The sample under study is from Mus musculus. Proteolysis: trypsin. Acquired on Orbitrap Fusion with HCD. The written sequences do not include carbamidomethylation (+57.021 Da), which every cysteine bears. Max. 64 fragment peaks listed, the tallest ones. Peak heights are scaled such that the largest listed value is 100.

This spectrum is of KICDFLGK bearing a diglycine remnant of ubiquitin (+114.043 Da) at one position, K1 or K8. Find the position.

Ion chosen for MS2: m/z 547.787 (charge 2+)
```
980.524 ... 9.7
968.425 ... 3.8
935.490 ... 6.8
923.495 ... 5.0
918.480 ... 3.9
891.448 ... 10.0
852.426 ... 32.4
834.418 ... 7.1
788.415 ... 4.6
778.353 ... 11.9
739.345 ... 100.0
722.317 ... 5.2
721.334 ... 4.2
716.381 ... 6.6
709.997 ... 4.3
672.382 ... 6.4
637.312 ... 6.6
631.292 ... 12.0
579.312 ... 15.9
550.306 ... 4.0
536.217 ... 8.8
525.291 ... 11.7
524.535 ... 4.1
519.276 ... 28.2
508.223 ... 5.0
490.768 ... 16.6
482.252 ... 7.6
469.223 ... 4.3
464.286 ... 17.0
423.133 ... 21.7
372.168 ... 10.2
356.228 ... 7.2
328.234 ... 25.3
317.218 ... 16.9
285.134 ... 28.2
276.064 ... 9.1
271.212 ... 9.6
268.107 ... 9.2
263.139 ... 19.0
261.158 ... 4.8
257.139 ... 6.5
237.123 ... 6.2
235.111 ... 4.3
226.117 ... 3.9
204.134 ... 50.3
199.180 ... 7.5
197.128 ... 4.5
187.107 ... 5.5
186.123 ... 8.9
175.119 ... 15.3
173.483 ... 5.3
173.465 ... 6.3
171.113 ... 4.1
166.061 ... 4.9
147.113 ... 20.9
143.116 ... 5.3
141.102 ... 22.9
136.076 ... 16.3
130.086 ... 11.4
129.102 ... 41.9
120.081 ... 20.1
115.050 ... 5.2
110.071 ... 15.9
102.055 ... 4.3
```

The ion evidence from y2 at 204.134, y6 at 739.345 and y7 at 852.426 matches a modified K1 and not a modification on K8. Position of the modification: K1. Written out: K[+114.0429]ICDFLGK.

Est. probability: 0.99
Labelled peaks: 120.08 (immonium F), 129.10 (y1-H2O), 130.09 (y1-NH3), 143.12 (LG-CO internal), 147.11 (y1), 171.11 (LG internal), 186.12 (y2-H2O), 187.11 (y2-NH3), 204.13 (y2), 261.16 (FL internal), 276.06 (CD internal), 317.22 (y3), 328.23 (a2), 356.23 (b2), 423.13 (CDF internal), 464.29 (y4), 536.22 (ICDF internal), 579.31 (y5), 721.33 (y6-H2O), 722.32 (y6-NH3), 739.35 (y6), 778.35 (b5), 834.42 (y7-H2O), 852.43 (y7)